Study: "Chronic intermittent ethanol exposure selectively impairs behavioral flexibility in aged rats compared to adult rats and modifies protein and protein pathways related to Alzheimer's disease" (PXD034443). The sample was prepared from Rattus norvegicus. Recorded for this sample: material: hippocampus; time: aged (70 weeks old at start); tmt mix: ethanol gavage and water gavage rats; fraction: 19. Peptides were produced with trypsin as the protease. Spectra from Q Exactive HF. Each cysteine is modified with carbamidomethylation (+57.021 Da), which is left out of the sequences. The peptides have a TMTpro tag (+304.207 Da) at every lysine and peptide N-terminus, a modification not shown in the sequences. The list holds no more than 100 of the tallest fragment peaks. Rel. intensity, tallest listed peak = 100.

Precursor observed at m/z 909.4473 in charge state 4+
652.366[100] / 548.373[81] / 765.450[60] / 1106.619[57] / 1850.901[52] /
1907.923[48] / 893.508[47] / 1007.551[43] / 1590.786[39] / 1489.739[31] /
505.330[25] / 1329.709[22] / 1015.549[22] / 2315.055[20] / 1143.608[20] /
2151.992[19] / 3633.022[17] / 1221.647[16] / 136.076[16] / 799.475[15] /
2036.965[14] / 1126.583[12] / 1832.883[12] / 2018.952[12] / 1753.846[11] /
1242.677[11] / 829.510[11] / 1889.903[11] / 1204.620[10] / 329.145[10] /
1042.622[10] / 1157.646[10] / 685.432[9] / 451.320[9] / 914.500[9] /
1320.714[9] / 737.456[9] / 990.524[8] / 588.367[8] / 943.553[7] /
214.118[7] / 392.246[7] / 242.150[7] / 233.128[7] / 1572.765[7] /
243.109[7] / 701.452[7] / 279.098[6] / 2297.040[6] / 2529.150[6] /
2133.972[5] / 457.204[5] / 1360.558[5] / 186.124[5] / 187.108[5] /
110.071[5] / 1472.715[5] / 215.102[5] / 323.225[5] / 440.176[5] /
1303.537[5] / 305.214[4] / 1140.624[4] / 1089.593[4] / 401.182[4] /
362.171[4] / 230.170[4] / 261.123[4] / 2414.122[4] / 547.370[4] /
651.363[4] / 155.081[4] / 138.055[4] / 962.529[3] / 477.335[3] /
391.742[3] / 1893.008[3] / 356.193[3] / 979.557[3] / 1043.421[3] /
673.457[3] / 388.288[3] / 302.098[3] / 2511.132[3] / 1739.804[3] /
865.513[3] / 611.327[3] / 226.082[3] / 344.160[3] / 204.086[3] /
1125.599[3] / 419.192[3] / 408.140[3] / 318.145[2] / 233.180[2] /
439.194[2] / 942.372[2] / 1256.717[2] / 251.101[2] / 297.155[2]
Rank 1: SIM(ox)IQNVDVYDEGPYTCSVQTDNHPK
Estimated confidence: 99%
PTMs: oxidation on M3 | Calculated mass: 3633.7576 Da | Mass error: +0.7 ppm | Intensity explained: 92% | Bonds covered: 25 of 25 | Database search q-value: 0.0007 | Taxon: Rattus norvegicus | Neutral mass: 3633.760 Da | Termini: one end was not made by the enzyme | Residues the ladder does not order: none
Ions assigned:
- 652.366: b(3)
- 548.373: y(2)
- 765.450: b(4)
- 1106.619: b(7)
- 1850.901: y(13)
- 1907.923: y(14)
- 893.508: b(5)
- 1007.551: b(6)
- 1590.786: y(11)
- 1489.739: y(10)
- 505.330: b(2)
- 1329.709: y(9)
- 1015.549: y(6)
- 2315.055: y(17)
- 1143.608: y(7)
- 2151.992: y(16)
- 1221.647: b(8)
- 136.076: immonium Y
- 799.475: y(4)
- 2036.965: y(15)
- 1126.583: y(7)-NH3
- 1832.883: y(13)-H2O
- 2018.952: y(15)-H2O
- 1753.846: y(12)
- 1242.677: y(8)
- 829.510: b(5)-CH4SO
- 1889.903: y(14)-H2O
- 1204.620: b(8)-NH3
- 329.145: internal NVD
- 1042.622: b(7)-CH4SO
- 1157.646: b(8)-CH4SO
- 685.432: y(3)
- 451.320: y(1)
- 914.500: y(5)
- 1320.714: b(9)
- 737.456: a(4)
- 990.524: b(6)-NH3
- 588.367: b(3)-CH4SO
- 943.553: b(6)-CH4SO
- 214.118: internal NV
- 392.246: b(1)
- 242.150: internal IQ
- 233.128: internal PY-CO
- 1572.765: y(11)-H2O
- 243.109: internal QN
- 701.452: b(4)-CH4SO
- 279.098: internal YD
- 2297.040: y(17)-H2O
- 2529.150: y(19)
- 2133.972: y(16)-H2O
- 457.204: internal QNVD
- 186.124: internal NV-CO
- 187.108: internal SV
- 110.071: immonium H
- 1472.715: y(10)-NH3
- 215.102: internal VD
- 305.214: intact tag
- 1089.593: b(7)-NH3
- 362.171: internal PYT
- 261.123: internal PY
- 2414.122: y(18)
- 155.081: internal GP
- 477.335: a(2)
- 356.193: internal IQN
- 979.557: a(6)
- 302.098: internal DEG
- 2511.132: y(19)-H2O
- 865.513: a(5)
- 344.160: internal PYT-H2O
- 1125.599: y(7)-H2O
- 419.192: internal GPYT
- 408.140: internal YDE
- 318.145: internal GPY
- 1256.717: b(9)-CH4SO
- 251.101: internal YD-CO